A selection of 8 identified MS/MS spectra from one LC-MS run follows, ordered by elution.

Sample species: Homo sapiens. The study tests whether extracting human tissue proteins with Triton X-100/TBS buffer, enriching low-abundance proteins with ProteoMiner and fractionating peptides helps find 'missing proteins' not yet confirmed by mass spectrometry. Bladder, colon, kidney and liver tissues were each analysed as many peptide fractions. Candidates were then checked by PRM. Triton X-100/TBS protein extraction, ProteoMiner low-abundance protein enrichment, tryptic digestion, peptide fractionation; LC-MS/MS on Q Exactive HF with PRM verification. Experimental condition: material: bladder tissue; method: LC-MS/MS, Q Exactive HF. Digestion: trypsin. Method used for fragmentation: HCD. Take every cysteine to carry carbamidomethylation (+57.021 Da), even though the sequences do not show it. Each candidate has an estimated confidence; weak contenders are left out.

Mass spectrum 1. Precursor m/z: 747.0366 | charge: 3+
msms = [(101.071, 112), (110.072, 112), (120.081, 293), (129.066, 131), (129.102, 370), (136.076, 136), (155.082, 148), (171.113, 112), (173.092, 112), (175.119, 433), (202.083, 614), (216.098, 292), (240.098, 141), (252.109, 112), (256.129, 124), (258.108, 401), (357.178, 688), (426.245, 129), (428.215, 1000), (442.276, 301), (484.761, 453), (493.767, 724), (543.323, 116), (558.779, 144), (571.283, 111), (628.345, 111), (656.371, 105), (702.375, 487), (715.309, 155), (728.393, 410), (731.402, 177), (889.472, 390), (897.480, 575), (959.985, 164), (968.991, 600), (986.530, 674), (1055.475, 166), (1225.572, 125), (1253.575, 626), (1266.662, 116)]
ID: SNTPTPRN(+0.98)DAPTPGTSTTPGLR
P(correct): 90%
Other possibilities: none
Explained intensity: 56%; Organism: Homo sapiens
Explained peaks:
mz,ion
155.082,int PG
171.113,int GL
175.119,y1
202.083,b2
216.098,int NT
256.129,int TPG
357.178,int TPGT
442.276,y4
484.761,y10-H2O++
493.767,y10++
543.323,y5
731.402,y7
889.472,y9
959.985,y19-H2O++
968.991,y19++
986.530,y10
1055.475,b10
1253.575,b12

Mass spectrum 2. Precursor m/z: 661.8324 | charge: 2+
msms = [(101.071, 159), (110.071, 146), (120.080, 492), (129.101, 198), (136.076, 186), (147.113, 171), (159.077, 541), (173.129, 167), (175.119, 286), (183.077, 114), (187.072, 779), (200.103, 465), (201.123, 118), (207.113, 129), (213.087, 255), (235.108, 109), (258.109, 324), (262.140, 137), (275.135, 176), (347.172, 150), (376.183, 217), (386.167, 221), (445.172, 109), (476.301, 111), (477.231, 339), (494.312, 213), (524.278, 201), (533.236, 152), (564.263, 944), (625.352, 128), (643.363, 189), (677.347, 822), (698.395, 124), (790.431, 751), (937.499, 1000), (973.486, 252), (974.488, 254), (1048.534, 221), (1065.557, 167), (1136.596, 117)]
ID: N(+0.98)AAQFLLSTNDK
P(correct): 99%
Other possibilities: none
Explained intensity: 76%; Organism: Homo sapiens
Explained peaks:
mz,ion
101.071,imm Q
120.080,imm F
129.101,y1-H2O
147.113,y1
159.077,a2
173.129,int LS-CO
187.072,b2
200.103,int AQ
201.123,int LS
258.109,b3
262.140,y2
347.172,int AQF
376.183,y3
386.167,b4
477.231,y4
524.278,y9-H2O++
533.236,b5
564.263,y5
677.347,y6
790.431,y7
937.499,y8
1048.534,y9-NH3
1065.557,y9
1136.596,y10

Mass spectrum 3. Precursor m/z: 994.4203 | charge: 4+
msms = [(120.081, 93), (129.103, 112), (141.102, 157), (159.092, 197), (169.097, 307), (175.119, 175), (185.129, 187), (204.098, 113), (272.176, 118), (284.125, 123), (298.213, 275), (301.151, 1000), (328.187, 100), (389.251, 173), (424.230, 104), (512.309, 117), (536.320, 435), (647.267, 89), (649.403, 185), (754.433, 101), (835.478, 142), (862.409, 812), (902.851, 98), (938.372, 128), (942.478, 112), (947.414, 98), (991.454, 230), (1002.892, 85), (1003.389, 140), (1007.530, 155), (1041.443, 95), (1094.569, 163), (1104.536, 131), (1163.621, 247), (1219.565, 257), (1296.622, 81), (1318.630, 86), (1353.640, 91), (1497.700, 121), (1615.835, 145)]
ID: WKAEQSHDDSSSEDSDAETDGQASGGSDSGDWIFTIR via the M+1 peak
P(correct): 90%
Other possibilities: none
Explained intensity: 34%; Organism: Homo sapiens
Explained peaks:
mz,ion
120.081,imm F
159.092,imm W
175.119,y1
389.251,y3
536.320,y4
649.403,y5
835.478,y6
902.851,b16++
938.372,b17++
1002.892,b18++
1003.389,b18++ 13C
1007.530,y8
1041.443,y20-NH3++
1094.569,y9
1296.622,y11
1353.640,y12
1497.700,y14

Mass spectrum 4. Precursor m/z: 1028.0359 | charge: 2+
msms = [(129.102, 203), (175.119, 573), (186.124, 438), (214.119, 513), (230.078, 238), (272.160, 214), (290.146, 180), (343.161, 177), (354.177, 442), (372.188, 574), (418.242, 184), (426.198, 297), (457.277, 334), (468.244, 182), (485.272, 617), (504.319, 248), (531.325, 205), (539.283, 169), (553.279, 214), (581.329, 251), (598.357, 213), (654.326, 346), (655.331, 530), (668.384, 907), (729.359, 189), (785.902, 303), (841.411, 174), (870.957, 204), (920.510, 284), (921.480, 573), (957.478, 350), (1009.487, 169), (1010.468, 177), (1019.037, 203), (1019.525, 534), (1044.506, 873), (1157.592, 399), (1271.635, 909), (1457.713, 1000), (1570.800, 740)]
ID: NVTGILWNLSSSDHLKDR
P(correct): 99%
Other possibilities: none
Explained intensity: 79%; Organism: Homo sapiens
Explained peaks:
mz,ion
175.119,y1
186.124,a2
214.119,b2
272.160,int TGI
290.146,y2
354.177,b4-H2O
372.188,b4
418.242,y3
457.277,a5
468.244,b5-NH3
485.272,b5
531.325,y4
581.329,b6-NH3
598.357,b6
668.384,y5
729.359,y12++
785.902,y13++
870.957,y15++
921.480,y16++
957.478,y8
1019.037,precursor-H2O++
1019.525,precursor-NH3++
1044.506,y9
1157.592,y10
1271.635,y11
1457.713,y12
1570.800,y13

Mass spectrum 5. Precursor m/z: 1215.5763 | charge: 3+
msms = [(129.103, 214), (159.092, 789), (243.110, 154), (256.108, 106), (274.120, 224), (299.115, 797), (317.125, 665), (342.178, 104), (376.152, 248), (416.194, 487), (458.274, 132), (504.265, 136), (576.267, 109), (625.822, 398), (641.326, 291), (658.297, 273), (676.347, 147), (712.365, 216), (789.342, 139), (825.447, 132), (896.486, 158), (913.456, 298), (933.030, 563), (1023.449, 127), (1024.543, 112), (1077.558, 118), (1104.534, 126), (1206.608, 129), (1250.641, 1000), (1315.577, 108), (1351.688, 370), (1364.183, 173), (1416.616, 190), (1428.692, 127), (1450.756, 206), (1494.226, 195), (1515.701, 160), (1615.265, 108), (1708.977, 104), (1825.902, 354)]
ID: (+43.01)-SWVNQMESQTGEASKLPYDVTPEQALAHEEVK
P(correct): 99%
Other possibilities: none
Explained intensity: 81%; Organism: Homo sapiens
Explained peaks:
mz,ion
129.103,y1-H2O
159.092,imm W
243.110,int NQ
299.115,b2-H2O
317.125,b2
342.178,int VNQ
376.152,int PYD
416.194,b3
504.265,y4
576.267,int PYDVT
625.822,y11++
641.326,y5
658.297,b5
676.347,y12++
712.365,y6
789.342,b6
825.447,y7
896.486,y8
913.456,y16++
1024.543,y9
1077.558,y19++
1250.641,y11
1351.688,y12
1364.183,y25++
1428.692,y26++
1450.756,y13
1494.226,y27++
1615.265,y29++
1825.902,y16

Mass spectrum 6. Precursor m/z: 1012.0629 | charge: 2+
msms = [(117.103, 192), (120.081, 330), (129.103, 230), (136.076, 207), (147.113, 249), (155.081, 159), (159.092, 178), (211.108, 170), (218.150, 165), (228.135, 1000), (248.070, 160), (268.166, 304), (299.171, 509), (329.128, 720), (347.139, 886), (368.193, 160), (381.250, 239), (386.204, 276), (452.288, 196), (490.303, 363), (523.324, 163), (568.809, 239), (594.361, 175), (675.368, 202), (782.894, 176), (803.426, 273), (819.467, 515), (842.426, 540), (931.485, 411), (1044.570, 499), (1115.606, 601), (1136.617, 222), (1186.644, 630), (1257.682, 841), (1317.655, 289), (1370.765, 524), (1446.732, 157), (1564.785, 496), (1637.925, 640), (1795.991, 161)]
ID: VQASPGLLAAALQQSQELAK
P(correct): 99%
Other possibilities: none
Explained intensity: 63%; Organism: Homo sapiens
Explained peaks:
mz,ion
129.103,y1-H2O
147.113,y1
155.081,int PG
211.108,b2-NH3
218.150,y2
228.135,b2
268.166,int PGL
299.171,b3
368.193,b4-H2O
381.250,int PGLL
386.204,b4
452.288,int PGLLA
523.324,int PGLLAA
675.368,y6
803.426,y7
819.467,y16++
931.485,y8
1044.570,y9
1115.606,y10
1186.644,y11
1257.682,y12
1370.765,y13
1637.925,y16
1795.991,y18

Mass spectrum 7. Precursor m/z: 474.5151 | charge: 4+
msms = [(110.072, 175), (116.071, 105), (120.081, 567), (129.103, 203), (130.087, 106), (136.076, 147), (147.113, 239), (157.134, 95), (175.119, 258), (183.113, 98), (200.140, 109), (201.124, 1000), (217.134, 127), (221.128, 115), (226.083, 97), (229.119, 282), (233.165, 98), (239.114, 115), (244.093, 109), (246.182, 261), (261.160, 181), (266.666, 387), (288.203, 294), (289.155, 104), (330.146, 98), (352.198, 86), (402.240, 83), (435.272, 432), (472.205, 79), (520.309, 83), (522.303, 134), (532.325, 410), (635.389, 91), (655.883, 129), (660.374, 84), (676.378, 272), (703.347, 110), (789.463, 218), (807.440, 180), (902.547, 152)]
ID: DLENLGLTHLIGSPFLR
P(correct): 99%
Other possibilities: none
Explained intensity: 69%; Organism: Homo sapiens
Explained peaks:
mz,ion
110.072,imm H
120.081,imm F
175.119,y1
201.124,a2
226.083,int EN-H2O
229.119,b2
233.165,int FL-CO
239.114,int TH
244.093,int EN
261.160,int FL
266.666,y4++
288.203,y2
352.198,int LTH
435.272,y3
472.205,b4
520.309,y9++
532.325,y4
655.883,y12++
676.378,y6
789.463,y7
902.547,y8

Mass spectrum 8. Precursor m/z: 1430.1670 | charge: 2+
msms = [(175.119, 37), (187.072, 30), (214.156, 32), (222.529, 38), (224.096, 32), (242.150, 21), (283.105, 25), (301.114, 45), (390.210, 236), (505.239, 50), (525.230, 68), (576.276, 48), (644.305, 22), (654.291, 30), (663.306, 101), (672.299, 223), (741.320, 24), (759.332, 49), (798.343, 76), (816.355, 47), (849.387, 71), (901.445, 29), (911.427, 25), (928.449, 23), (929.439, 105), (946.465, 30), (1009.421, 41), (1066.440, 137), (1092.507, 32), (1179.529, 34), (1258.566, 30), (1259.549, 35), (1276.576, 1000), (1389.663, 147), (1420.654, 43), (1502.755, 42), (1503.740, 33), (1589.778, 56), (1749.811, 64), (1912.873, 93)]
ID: QLGENFSGIYCSLLPLGCWSADSQR via the M+1 peak
P(correct): 90%
Other possibilities: none
Explained intensity: 91%; Organism: Homo sapiens
Explained peaks:
mz,ion
175.119,y1
187.072,int GE
214.156,a2
242.150,b2
283.105,int GEN-H2O
301.114,int GEN
390.210,y3
505.239,y4
525.230,b5-NH3
576.276,y5
663.306,y6
672.299,b6-NH3
759.332,b7-NH3
816.355,b8-NH3
849.387,y7
928.449,b9-H2O
929.439,b9-NH3
946.465,b9
1009.421,y8
1066.440,y9
1092.507,b10-NH3
1179.529,y10
1258.566,y11-H2O
1259.549,y11-NH3
1276.576,y11
1389.663,y12
1420.654,precursor-H2O++
1502.755,y13
1589.778,y14
1749.811,y15
1912.873,y16